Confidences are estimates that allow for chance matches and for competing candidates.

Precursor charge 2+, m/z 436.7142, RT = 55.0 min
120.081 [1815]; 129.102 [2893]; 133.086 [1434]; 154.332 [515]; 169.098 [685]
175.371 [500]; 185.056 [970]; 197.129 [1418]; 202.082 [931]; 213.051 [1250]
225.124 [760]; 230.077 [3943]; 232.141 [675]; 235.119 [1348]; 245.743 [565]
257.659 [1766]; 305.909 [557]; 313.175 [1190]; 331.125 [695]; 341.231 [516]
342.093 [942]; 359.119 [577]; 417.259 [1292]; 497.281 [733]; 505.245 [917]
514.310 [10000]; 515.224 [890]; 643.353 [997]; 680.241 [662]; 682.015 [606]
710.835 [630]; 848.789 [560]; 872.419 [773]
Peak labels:
ion	m/z
y2 +GR	232.141
y4 +GK	417.259
y5 +P	514.310
y5^2+	257.659
y6 +E	643.353
b2 +DN	230.077
b3 +E	359.119
y5-17	497.281
y6-18^2+	313.175
b2-17	213.051
b3-17	342.093
a2	202.082
a3	331.125
precursor	872.419
Peptide: DNEPGKGR
Match probability: 98%
PTMs: none
Monoisotopic mass: 871.4148 Da
Matched intensity: 59%
Bond coverage: 4 of 7
Organism: Homo sapiens
Observed mass: 871.414 Da
Specificity: one end was not made by the enzyme

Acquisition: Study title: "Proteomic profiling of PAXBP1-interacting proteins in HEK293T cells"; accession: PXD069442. Origin (species): Homo sapiens. Protease for the digest: trypsin. Data were collected with HCD fragmentation on Orbitrap Fusion.